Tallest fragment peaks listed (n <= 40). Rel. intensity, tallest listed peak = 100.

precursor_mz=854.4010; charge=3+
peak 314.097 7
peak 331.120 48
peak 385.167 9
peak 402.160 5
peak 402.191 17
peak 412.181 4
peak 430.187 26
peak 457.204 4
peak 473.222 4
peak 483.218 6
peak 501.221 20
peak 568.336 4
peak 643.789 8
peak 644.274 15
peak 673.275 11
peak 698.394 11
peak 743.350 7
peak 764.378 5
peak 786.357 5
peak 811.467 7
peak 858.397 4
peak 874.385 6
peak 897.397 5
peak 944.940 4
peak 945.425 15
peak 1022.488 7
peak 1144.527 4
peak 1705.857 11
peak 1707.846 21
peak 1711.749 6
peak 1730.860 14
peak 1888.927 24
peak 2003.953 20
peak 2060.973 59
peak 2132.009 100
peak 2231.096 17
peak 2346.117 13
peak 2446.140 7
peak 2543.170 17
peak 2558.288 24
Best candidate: TNDVAGDGTTTATVLTQAMVQEGMK + a sodium ion in place of a proton (+21.982 Da) (site open)
Certainty: 0.40
Precursor neutral mass: 2560.181 Da
Assigned peaks:
  1144.527 y10
  1730.860 y16
  1888.927 y18
  2003.953 y19
  2060.973 y20
  2132.009 y21
  2231.096 y22
  2346.117 y23
  331.120 b3
  430.187 b4
  501.221 b5
  673.275 b7
  897.397 y8-H2O
  1022.488 y20-NH3++
  314.097 b3-NH3
  412.181 b4-H2O
  483.218 b5-H2O

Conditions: The digestion used trypsin.